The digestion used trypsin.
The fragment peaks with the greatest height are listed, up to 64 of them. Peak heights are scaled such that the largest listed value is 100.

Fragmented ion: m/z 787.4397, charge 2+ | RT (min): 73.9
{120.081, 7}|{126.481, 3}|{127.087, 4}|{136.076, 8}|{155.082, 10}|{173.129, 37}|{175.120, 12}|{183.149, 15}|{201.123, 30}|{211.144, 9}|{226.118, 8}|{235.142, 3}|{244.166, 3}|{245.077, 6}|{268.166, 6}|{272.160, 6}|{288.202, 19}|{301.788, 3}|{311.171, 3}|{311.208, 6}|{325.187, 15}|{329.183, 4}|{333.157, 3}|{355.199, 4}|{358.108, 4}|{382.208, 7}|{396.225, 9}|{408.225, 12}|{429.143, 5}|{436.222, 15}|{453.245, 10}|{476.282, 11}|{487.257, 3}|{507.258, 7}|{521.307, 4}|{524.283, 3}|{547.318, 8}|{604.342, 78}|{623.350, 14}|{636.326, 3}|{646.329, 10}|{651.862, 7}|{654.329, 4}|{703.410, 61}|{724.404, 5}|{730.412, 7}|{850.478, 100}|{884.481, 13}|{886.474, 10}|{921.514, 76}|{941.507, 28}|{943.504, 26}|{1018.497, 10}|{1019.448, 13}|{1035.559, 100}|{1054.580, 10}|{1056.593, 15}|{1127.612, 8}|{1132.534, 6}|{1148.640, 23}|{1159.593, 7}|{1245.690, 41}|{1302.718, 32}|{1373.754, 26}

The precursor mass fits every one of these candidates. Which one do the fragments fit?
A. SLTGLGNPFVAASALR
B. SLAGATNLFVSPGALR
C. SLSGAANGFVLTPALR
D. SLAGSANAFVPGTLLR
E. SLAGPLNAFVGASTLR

SLAGPLNAFVGASTLR, listed as E. Ion types: b and y; matched: 4 for A, 10 for B, 5 for C, 11 for D and 19 for E.

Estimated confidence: near certain, 99%
Fragment matches: y1 175.120 | y2 288.202 | y4 476.282 | y5 547.318 | y6 604.342 | y7 703.410 | y8 850.478 | y9 921.514 | y10 1035.559 | y11 1148.640 | y12 1245.690 | y12²⁺ 623.350 | y13 1302.718 | y13²⁺ 651.862 | y14 1373.754 | b2 201.123 | b3 272.160 | b4 329.183 | b8 724.404 | b4-H2O 311.171 | b5-H2O 408.225 | b6-H2O 521.307 | a2 173.129 | a3 244.166 | int GP-CO 127.087 | int GP 155.082 | int PL-CO 183.149 | int PL 211.144 | int AGP 226.118 | int GPL 268.166 | int PLN 325.187 | int NAF 333.157 | int GPLN 382.208 | int PLNA 396.225 | imm. F 120.081